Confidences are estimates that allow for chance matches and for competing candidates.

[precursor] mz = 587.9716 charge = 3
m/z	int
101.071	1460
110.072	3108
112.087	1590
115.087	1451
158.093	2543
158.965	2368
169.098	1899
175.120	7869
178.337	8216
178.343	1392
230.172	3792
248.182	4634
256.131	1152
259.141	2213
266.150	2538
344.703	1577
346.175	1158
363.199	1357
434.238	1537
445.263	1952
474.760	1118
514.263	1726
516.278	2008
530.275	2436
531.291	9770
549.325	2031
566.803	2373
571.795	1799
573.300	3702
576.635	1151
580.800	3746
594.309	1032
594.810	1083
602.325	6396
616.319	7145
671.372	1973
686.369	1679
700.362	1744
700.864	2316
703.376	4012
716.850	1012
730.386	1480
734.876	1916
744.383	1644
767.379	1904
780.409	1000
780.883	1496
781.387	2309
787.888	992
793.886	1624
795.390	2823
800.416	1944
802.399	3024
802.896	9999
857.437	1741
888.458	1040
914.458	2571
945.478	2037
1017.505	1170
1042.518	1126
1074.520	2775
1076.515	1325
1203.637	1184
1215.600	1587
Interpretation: [+229.1629]-GGTSREGGQTAPASTR
Chance of being right: 99%
Mods: a TMT 6/10/11-plex tag on the N-terminus
Molecular formula: C67[13C]4H121N24[15N]O27
Monoisotopic mass: 1760.8968 Da
Error: -2.2 ppm
Share of listed intensity explained: 56%
Observed mass: 1760.893 Da
Matched peaks: 101.07 = Q immonium | 112.09 = R-NH3 immonium | 158.09 = y1-NH3+ | 169.10 = int AP | 175.12 = y1+ | 230.17 = intact tag | 256.13 = int PAS | 259.14 = y2-NH3+ | 266.15 = y5++ | 344.70 = b5++ | 346.18 = y3-NH3+ | 363.20 = y3+ | 434.24 = y4+ | 445.26 = b3+ | 514.26 = y5-NH3+ | 530.28 = b9++ | 531.29 = y5+ | 571.80 = b10-H2O++ | 580.80 = b10++ | 602.33 = y6+ | 616.32 = b11++ | 671.37 = b5-NH3+ | 700.36 = b13++ | 700.86 = b13++ 13C | 703.38 = y7+ | 734.88 = b14-H2O++ | 800.42 = b6-NH3+ | 857.44 = b7-NH3+ | 888.46 = y9+ | 914.46 = b8-NH3+ | 945.48 = y10+ | 1042.52 = b9-NH3+ | 1074.52 = y11+

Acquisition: The study covers Homo sapiens and Rattus norvegicus. The digesting enzyme was trypsin. The fragmentation method was HCD, and the measurements were made on Orbitrap Fusion Lumos.